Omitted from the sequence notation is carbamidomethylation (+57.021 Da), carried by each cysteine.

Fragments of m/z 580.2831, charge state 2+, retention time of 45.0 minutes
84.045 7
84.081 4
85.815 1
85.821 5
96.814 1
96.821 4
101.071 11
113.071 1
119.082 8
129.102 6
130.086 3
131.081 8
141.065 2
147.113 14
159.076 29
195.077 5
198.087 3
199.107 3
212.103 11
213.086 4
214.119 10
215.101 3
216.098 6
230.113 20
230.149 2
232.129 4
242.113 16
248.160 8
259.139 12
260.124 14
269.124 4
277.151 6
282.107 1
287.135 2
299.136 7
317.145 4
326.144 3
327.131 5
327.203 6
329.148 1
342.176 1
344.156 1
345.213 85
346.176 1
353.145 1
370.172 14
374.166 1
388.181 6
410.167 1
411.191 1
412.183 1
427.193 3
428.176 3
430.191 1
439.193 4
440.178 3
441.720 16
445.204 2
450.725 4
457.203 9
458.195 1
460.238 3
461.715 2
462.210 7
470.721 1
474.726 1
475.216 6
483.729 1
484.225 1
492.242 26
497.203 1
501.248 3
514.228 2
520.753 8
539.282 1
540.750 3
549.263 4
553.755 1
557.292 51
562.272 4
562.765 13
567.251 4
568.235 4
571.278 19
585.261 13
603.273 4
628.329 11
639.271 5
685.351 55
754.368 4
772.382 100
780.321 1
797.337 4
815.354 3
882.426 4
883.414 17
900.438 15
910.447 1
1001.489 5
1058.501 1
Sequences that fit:
- TGTQSGAPDPTK - firm
Modified residues: none; Elemental formula: C47H78N14O20; Mass error: -0.0 ppm; Observed mass: 1158.552 Da; Order not fixed by the main ion series: none
Explained peaks: 147.113 y1 | 248.160 y2 | 345.213 y3 | 460.238 y4 | 557.292 y5 | 628.329 y6 | 685.351 y7 | 772.382 y8 | 900.438 y9 | 450.725 y9²⁺ | 1001.489 y10 | 501.248 y10²⁺ | 1058.501 y11 | 159.076 b2 | 260.124 b3 | 388.181 b4 | 475.216 b5 | 603.273 b7 | 815.354 b9 | 129.102 y1-H2O | 130.086 y1-NH3 | 230.149 y2-H2O | 327.203 y3-H2O | 539.282 y5-H2O | 754.368 y8-H2O | 882.426 y9-H2O | 883.414 y9-NH3 | 441.720 y9-H2O²⁺ | 492.242 y10-H2O²⁺ | 520.753 y11-H2O²⁺ | 141.065 b2-H2O | 242.113 b3-H2O | 370.172 b4-H2O | 457.203 b5-H2O | 514.228 b6-H2O | 585.261 b7-H2O | 797.337 b9-H2O | 131.081 a2 | 232.129 a3 | 571.278 prec-H2O²⁺ | 198.087 internal QS-H2O | 199.107 internal PT | 212.103 internal TQ-H2O | 213.086 internal PD | 216.098 internal QS | 230.113 internal TQ | 269.124 internal GTQ-H2O | 287.135 internal GTQ | 299.136 internal TQS-H2O | 317.145 internal TQS | 344.156 internal QSGA | 374.166 internal GTQS | 84.045 immonium Q-NH3 | 84.081 immonium K-NH3 | 101.071 immonium Q

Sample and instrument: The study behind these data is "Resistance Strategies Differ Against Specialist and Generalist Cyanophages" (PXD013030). Sample conditions: organism: Synechococcus; treatment: uninfected. Cleaved with trypsin. Instrument: Q Exactive, HCD.